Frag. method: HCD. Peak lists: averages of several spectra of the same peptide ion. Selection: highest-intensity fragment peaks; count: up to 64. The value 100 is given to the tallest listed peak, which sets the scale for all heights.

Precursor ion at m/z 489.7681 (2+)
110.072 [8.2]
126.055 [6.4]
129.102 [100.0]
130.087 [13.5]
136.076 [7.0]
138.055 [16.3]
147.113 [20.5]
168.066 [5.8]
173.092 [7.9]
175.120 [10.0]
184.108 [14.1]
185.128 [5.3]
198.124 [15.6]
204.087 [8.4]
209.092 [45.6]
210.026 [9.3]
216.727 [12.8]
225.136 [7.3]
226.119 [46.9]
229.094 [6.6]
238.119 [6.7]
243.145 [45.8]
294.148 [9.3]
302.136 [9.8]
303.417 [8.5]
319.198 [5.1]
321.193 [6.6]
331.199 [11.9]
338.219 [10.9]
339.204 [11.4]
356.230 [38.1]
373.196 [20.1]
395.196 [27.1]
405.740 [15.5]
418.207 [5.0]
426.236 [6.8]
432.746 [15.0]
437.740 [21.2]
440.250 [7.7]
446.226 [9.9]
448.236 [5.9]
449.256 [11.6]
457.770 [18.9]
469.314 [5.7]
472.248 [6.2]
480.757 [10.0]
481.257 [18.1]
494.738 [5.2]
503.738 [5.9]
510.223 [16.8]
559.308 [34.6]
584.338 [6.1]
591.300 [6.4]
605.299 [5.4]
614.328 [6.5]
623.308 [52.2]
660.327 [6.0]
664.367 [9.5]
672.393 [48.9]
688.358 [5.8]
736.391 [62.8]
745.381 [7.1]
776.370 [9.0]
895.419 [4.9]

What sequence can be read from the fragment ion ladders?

Given a precursor m/z of 489.7681 and a charge of 2+, the neutral mass equals 977.522 Da.

y series read C-terminus first; origin at water plus a proton (19.018):
y1 147.113: +128.095 = K
y2 294.148: +147.035 = M(+15.99)
y3 395.196: +101.048 = T
y4 510.223: +115.027 = D
y5 623.308: +113.085 = L/I
y6 736.391: +113.083 = L/I
Taking the last y ion from MH+ leaves 242.14 = a gap, perhaps E + L/I, or K + N

b-ion series, N-terminus onward, starting at 1.007 (a proton):
b2 243.145: +242.138 = a gap, perhaps E + L/I, or K + N
b3 356.230: +113.085 = L/I
b4 469.314: +113.084 = L/I
b5 584.338: +115.024 = D
From the final b ion to the full peptide (MH+, water subtracted): 376.18 = a stretch that the mass alone does not identify

Sequence with mass gaps: <gap 242.138>LLDTM(+15.99)K. Leu and Ile weigh the same, so both are written L.

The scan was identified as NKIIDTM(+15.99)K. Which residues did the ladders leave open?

242.138 = NK (calculated 242.138)
Total: 977.522 Da calculated, 977.522 Da from the precursor.

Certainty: almost certain, 99%
Assignments:
129.102 → y1-H2O
736.391 → y6
623.308 → y5
672.393 → y6-CH4SO
226.119 → b2-NH3
243.145 → b2
356.230 → b3
559.308 → y5-CH4SO
395.196 → y3
147.113 → y1
457.770 → precursor-CH4SO(2+)
481.257 → precursor-NH3(2+)
510.223 → y4
432.746 → y7(2+)
130.087 → y1-NH3
331.199 → y3-CH4SO
339.204 → b3-NH3
338.219 → b3-H2O
446.226 → y4-CH4SO
294.148 → y2
225.136 → b2-H2O
584.338 → b5
469.314 → b4
605.299 → y5-H2O